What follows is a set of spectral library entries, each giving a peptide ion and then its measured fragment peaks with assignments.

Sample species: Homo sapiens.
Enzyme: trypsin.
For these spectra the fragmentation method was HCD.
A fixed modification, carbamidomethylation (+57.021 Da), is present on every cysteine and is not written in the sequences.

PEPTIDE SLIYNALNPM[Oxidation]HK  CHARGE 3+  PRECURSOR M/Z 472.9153
120.081 24
128.107 20
129.053 15
129.102 22 y1-18
133.086 27
136.076 182 immonium Y
147.102 18
147.113 25 y1
158.093 14 int(NA-28)
173.129 999 a2
183.149 16
185.165 17
186.088 27 int(NA)
195.273 13
199.182 19
201.124 276 b2
239.089 38
249.160 149 int(IY-28)
257.064 344
277.156 38 int(IY)
278.114 89 int(YN)
284.173 39 y2
299.172 19 int(NAL)
329.194 25
349.151 65 int(YNA)
391.197 31 int(IYN)
409.199 88
417.213 18
462.241 27
464.960 91
528.260 200 y4
552.272 23 y9^2
578.313 22
642.304 151 y5
745.942 21
755.382 106 y6
826.426 72 y7
876.475 24 y8-64
923.462 19
940.470 113 y8
Confidence: very high, 99%

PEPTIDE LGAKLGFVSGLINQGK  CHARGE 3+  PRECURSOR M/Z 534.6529
120.081 93 immonium F
129.103 106 y1-18
143.118 102 a2
145.061 31 int(SG)
171.113 103 b2
199.181 61
204.135 95 y2
237.124 39
243.110 36 int(NQ)
258.145 115 int(SGL)
314.183 50 y3-18
315.166 72 y3-17
332.194 87 y3
370.245 44 b4
371.227 30 int(SGLI)
379.751 60
417.250 32 int(LGFV)
429.210 93 y4-17
446.236 580 y4
483.331 42 b5
508.321 34
540.351 41 b6
542.295 57 y5-17
545.346 48
559.321 999 y5
574.334 42
607.290 31
672.406 208 y6
687.421 627 b7
729.427 450 y7
744.933 38 y15^2
760.437 35
774.450 55
786.490 292 b8
798.450 44 y8-18
799.443 51
816.459 597 y8
873.522 49 b9
930.543 215 b10
1043.628 75 b11
Confidence: very high, 99%

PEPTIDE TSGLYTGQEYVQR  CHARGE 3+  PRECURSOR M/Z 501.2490
129.066 52
136.076 449 immonium Y
143.082 53
161.092 143 a2
175.119 247 y1
186.088 152 int(GQ)
189.087 150 b2
228.099 95 b3-18
235.145 55
246.109 81 b3
247.109 60 int(YT-18)
265.119 94 int(YT)
286.151 87 y2-17
287.134 76 int(TGQ)
298.104 55
303.179 470 y2
331.199 125 a4
341.183 55 b4-18
359.194 112 b4
402.247 650 y3
402.705 51 y6-18^2
494.263 68 a5
504.248 132 b5-18
522.258 120 b5
565.311 999 y4
587.284 92
605.295 101 b6-18
623.305 52 b6
662.316 87 b7-18
676.342 97 y5-18
685.427 66
694.354 791 y5
697.354 91
790.376 64 b8-18
805.386 66 y6-17
822.413 78 y6
862.407 82 y7-17
879.434 121 y7
919.419 56 b9-18
937.428 69 b9
Confidence: very high, 99%